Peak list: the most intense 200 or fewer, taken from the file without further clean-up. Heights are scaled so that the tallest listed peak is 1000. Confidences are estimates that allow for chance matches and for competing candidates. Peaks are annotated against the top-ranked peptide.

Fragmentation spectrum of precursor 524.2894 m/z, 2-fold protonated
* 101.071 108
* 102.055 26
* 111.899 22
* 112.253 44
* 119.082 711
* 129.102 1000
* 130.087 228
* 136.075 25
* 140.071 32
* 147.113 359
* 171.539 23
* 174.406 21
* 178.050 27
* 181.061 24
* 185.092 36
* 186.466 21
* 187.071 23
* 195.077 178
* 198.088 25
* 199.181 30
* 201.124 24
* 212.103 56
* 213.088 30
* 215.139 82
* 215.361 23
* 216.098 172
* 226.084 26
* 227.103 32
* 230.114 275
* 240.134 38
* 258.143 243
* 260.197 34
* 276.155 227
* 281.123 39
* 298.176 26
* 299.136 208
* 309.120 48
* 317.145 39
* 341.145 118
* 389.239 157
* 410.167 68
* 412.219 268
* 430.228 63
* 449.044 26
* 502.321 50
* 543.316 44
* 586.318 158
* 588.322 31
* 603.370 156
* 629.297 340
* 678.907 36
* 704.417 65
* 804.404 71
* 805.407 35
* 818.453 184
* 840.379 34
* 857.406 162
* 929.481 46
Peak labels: y1 +K = 147.11, y2 +E = 276.16, y3 +I = 389.24, y4 +L = 502.32, y5 +T = 603.37, y6 +T = 704.42, y7 +N = 818.45, b2 +TQ = 230.11, y1-H2O = 129.10, y1-NH3 = 130.09, y2-H2O = 258.14, y8-NH3 = 929.48, b2-H2O = 212.10, b2-NH3 = 213.09, int. NTT-H2O = 299.14, int. NTT = 317.15, int. NTTL = 430.23, immonium Q = 101.07, immonium E = 102.06
Top candidate: TQNTTLIEK
Match confidence: 99%
Alternatives: none
Mods: none; Precursor mass error: +3.3 ppm; Intensity explained: 53%; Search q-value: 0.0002; Neutral mass: 1046.564 Da

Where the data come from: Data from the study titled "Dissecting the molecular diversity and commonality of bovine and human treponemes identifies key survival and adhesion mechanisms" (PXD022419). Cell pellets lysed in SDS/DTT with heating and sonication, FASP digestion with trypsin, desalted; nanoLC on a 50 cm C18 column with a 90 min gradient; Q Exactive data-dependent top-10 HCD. Peptides were produced with trypsin as the protease. Acquisition instrument: Q Exactive.